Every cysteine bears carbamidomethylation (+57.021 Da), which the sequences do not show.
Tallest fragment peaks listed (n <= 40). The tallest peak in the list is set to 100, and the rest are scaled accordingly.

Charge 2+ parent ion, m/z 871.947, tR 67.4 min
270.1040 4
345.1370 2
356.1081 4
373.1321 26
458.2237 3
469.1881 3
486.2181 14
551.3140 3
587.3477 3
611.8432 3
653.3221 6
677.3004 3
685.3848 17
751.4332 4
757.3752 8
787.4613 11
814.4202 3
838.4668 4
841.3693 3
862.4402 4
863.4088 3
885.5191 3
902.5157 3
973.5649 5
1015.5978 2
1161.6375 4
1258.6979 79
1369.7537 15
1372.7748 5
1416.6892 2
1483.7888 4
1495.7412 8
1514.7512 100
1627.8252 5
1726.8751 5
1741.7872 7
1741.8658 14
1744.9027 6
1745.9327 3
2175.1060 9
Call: GDSNPEQLTAEELLVK
Confidence: good, 90%
Other contenders: none
Modifications: none | Calculated mass: 1741.8734 Da | Bonds covered: 4 of 15 | Neutral mass: 1741.879 Da
Ions assigned: 685.3848 y12^2+, 841.3693 b8, 902.5157 y8, 1015.5978 y9, 1369.7537 y12, 1483.7888 y13
Probable co-eluting peptide: DQELPSTSVSLNLVNK/2 at m/z 872.46, with 373.1321 b3, 486.2181 b4, 587.3477 y5, 787.4613 y7, 973.5649 y9, 1161.6375 y11, 1258.6979 y12

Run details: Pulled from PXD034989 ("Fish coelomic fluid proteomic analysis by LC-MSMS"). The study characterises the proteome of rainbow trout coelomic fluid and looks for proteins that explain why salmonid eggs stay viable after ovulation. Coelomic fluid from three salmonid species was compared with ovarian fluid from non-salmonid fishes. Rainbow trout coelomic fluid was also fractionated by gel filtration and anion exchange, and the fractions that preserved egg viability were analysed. The sample was digested using trypsin. The instrument in this experiment was timsTOF Pro.